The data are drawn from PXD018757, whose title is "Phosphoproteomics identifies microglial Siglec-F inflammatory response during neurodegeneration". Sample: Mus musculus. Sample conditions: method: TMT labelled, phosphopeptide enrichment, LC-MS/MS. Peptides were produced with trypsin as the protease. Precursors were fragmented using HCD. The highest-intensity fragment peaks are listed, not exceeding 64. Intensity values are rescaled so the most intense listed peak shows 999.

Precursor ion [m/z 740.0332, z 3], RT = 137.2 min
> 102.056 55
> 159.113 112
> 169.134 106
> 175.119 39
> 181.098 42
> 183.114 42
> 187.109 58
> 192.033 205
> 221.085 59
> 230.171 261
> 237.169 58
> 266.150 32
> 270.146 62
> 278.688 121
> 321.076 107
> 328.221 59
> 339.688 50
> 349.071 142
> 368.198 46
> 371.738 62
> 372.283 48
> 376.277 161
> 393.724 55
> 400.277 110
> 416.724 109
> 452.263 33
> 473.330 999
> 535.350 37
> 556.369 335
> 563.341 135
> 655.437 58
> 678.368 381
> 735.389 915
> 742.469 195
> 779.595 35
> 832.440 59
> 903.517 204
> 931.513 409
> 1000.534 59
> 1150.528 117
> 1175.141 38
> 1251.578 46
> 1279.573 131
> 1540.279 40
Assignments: 175.119 y1, 230.171 intact tag, 556.369 b4, 655.437 b5, 742.469 b6
Sequences that fit:
1. [TMT6plex]-LAAAVSNFGY[Phospho]DLY[Phospho]RLR: favoured, 75%
2. [TMT6plex]-LAAAVS[Phospho]NFGYDLY[Phospho]RLR: outside chance, 5%
3. [TMT6plex]-LAAAVS[Phospho]NFGY[Phospho]DLYRLR: outside chance, 5%
Positional isomers that this scan does not fully resolve.
Taxon: Mus musculus
Observed mass: 2217.078 Da